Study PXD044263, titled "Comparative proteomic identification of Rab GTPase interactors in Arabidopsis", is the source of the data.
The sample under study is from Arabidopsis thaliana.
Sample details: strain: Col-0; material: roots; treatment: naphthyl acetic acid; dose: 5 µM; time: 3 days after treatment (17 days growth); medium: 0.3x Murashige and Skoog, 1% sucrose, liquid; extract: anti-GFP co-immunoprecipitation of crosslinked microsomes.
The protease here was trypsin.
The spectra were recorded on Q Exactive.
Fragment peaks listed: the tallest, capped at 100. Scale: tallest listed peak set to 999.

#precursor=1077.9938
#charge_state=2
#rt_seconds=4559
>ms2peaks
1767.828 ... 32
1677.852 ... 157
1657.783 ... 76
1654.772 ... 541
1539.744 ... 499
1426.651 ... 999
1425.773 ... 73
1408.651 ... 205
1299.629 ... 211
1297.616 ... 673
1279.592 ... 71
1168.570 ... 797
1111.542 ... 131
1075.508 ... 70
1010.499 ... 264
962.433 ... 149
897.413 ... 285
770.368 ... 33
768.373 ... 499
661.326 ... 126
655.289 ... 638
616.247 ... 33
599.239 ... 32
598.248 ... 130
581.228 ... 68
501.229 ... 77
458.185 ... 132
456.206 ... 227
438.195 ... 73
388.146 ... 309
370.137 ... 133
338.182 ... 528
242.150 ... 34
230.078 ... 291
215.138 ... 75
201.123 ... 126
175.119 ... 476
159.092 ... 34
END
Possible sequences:
- GTNDLDIEEGTLEIGMEYR | near certain
Modifications: none | Molecular formula: C90H143N23O36S | Share of listed intensity explained: 85% | Bonds covered: 13 of 18 | From protein: V-type proton ATPase subunit B1 (VHA-B1, P11574)
Assigned peaks: y1 +R (175.119), y2 +Y (338.182), y5 +GME (655.289), y6 +I (768.373), y7 +E (897.413), y8 +L (1010.499), y9 +T (1111.542), y10 +G (1168.570), y11 +E (1297.616), y12 +E (1426.651), y13 +I (1539.744), y13^2 (770.368), y14 +D (1654.772), y15 +L (1767.828), b4 (388.146), b5 +L (501.229), b6 +D (616.247), y4-NH3 (581.228), y11-H2O (1279.592), y12-H2O (1408.651), b4-H2O (370.137), b6-H2O (598.248), b6-NH3 (599.239), int(TL) (215.138), int(ND) (230.078), int(NDLD) (458.185)